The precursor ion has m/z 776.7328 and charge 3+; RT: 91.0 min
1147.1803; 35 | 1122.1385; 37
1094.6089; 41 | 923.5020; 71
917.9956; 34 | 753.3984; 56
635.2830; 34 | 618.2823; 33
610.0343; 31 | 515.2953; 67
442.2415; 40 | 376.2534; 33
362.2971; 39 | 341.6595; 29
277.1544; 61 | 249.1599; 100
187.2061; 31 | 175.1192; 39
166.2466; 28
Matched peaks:
249.1599  a2+
923.5020  y9+
515.2953  y5+
277.1544  b2+
753.3984  y7+
175.1192  y1+
ID: LYETLEAETGQAVGLHTPGSVR (0.60); another sequence or form (0.40)
Measured neutral mass: 2327.177 Da

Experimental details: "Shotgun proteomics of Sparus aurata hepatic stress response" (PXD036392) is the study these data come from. The analysed material came from Sparus aurata. Proteolysis: trypsin. The instrument in this experiment was Q Exactive.